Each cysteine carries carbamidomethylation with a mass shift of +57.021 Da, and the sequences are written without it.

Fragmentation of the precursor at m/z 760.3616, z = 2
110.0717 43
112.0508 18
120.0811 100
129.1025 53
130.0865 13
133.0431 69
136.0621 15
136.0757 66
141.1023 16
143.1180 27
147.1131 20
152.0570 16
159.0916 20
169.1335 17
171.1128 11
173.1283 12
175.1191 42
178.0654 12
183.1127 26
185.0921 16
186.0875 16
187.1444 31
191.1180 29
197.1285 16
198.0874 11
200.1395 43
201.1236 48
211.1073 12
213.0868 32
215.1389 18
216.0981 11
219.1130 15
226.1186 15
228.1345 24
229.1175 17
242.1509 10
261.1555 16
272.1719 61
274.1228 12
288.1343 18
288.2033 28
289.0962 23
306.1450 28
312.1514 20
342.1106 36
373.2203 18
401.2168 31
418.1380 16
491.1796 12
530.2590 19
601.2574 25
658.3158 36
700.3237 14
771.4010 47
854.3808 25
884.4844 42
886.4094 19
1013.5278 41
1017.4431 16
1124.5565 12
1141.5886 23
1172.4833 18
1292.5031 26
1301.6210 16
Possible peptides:
1. AFCQELLQEEPR | 99%
Chemical formula: C65H102N18O22S | Calculated monoisotopic mass: 1518.7137 Da | Bonds covered: 10 of 11 | Precursor neutral mass: 1518.709 Da
Identified fragments: 120.0811 -> immonium F, 133.0431 -> immonium C(cam), 272.1719 -> y2, 771.4010 -> y6, 884.4844 -> y7, 175.1191 -> y1, 1013.5278 -> y8, 658.3158 -> y5, 401.2168 -> y3, 191.1180 -> a2, 1141.5886 -> y9, 530.2590 -> y4, 418.1380 -> internal CQE, 1301.6210 -> y10, 219.1130 -> b2, 1124.5565 -> y9-NH3

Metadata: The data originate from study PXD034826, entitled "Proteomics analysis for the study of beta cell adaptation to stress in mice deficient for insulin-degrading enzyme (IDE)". Taxonomy: Mus musculus. The sample: strain: NOD; material: pancreatic islets. Protein cleavage by trypsin. Measurements were performed with timsTOF as the instrument. Fragment peaks have been charge-reduced to 1+ wherever their charge could be determined.